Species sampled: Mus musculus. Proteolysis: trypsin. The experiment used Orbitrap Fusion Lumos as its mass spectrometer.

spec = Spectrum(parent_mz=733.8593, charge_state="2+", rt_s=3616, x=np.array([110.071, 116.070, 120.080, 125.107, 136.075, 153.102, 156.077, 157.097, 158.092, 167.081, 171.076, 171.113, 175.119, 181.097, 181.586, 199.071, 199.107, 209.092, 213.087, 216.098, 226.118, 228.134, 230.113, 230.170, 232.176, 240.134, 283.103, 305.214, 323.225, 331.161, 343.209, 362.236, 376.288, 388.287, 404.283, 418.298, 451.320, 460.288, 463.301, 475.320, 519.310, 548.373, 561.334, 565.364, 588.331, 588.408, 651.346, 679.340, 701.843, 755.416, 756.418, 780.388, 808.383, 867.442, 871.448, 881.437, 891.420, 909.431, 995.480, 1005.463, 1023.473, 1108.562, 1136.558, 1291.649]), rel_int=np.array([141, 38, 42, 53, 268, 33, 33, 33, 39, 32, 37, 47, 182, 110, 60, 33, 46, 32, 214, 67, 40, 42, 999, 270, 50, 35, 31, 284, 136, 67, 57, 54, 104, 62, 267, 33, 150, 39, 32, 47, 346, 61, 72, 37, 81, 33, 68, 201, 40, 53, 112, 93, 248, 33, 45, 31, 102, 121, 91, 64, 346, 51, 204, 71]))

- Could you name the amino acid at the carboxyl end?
  Asparagine (N)

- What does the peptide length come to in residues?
  Residue count: 10.

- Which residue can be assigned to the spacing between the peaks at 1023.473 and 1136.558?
  Here the gap is 113.085, a match for leucine or isoleucine (L/I) with its residue mass of 113.084.

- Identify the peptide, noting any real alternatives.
  [TMTpro]-VDC[Carbamidomethyl]ETNLTPN (confidence 99%)

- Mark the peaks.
  230.113 y2, 519.310 b2, 1023.473 b6, 305.214 cleaved tag, 404.283 b1, 808.383 b4, 213.087 y2-NH3, 1136.558 b7, 679.340 b3, 909.431 b5, 181.097 int TP-H2O, 376.288 a1, 891.420 b5-H2O, 780.388 a4, 995.480 a6, 651.346 a3, 331.161 y3, 216.098 int TN, 1005.463 b6-H2O, 1108.562 a7, 171.113 int TP-CO, 199.107 int TP, 228.134 int NL, 881.437 a5

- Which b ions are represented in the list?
  b1, b2, b3, b4, b5, b6 and b7.

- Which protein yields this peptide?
  Endoplasmic reticulum protein SC65 (P3h4, Q8K2B0), residues 279 to 288.

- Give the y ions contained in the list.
  y2 and y3.

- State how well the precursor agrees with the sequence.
  Error -0.2 ppm vs. calculated m/z 733.8595.